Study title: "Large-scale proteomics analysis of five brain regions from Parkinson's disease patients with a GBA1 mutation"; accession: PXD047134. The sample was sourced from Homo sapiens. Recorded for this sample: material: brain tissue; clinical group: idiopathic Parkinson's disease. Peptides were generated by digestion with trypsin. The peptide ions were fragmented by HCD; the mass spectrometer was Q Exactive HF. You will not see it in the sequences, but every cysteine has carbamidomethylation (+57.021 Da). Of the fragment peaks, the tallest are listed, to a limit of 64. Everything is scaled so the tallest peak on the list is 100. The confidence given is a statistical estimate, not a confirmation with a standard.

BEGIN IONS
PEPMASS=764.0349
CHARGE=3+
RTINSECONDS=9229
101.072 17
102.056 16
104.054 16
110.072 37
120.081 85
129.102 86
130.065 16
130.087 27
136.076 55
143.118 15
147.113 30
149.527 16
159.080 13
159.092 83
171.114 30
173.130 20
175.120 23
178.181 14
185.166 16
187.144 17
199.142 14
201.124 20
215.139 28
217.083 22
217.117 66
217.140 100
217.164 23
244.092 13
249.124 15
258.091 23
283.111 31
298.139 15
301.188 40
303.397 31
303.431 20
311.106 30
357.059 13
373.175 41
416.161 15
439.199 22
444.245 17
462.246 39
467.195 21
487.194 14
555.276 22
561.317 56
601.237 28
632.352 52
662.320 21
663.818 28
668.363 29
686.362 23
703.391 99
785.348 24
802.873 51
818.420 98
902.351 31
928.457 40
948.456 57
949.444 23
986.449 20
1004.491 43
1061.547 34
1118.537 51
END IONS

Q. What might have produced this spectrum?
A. LGSDVTLPCGTANWDAAVTWR [99%]

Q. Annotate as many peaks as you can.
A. 175.120 = y1 | 462.246 = y3 | 561.317 = y4 | 632.352 = y5 | 703.391 = y6 | 818.420 = y7 | 1004.491 = y8 | 1118.537 = y9 | 802.873 = y14²⁺ | 171.114 = b2 | 373.175 = b4 | 686.362 = b7 | 555.276 = b6-H2O | 668.363 = b7-H2O | 143.118 = a2 | 416.161 = int NWD | 487.194 = int ANWD | 159.092 = imm(W)

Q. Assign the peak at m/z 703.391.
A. m/z 703.391 is due to y6, that is, the last 6 residues (AAVTWR), charge 1+.

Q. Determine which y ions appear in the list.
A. y1, y3, y4, y5, y6, y7, y8, y9 and y14.

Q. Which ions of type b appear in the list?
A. b2, b4 and b7.